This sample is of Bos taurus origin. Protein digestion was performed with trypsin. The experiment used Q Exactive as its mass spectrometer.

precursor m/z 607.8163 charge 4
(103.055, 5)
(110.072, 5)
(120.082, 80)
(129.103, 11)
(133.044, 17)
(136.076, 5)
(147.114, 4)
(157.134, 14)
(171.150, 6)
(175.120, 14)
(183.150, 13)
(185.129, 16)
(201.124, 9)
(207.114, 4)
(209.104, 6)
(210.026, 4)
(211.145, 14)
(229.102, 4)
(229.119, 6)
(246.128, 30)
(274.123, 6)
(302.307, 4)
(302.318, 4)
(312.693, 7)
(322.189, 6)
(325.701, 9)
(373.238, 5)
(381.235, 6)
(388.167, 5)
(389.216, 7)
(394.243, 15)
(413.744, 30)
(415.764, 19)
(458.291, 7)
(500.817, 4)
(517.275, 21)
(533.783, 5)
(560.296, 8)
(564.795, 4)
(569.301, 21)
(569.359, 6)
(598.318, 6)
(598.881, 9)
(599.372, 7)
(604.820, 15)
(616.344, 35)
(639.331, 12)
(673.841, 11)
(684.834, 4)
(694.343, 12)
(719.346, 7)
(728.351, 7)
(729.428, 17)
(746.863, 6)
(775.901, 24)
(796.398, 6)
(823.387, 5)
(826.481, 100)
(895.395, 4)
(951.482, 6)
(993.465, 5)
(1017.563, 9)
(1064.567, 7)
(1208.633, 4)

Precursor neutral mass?
Taking the proton mass 1.00728 off the m/z and then multiplying by 4 gives 2427.236 Da.

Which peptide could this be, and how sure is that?
ALLKEHASESAAC(cam)SFPLVQVDR
Posterior probability: 99%

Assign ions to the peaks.
175.120 (y1), 389.216 (y3), 517.275 (y4), 616.344 (y5), 729.428 (y6), 826.481 (y7), 413.744 (y7^2), 185.129 (b2), 533.783 (b10^2), 569.301 (b11^2), 1208.633 (b12), 604.820 (b12^2), 684.834 (b13^2), 728.351 (b14^2), 993.465 (y18-NH3^2), 560.296 (b11-H2O^2), 719.346 (b14-H2O^2), 157.134 (a2), 183.150 (internal-PL-CO), 209.104 (internal-HA), 211.145 (internal-PL), 110.072 (imm H), 120.082 (imm F), 133.044 (imm C(cam))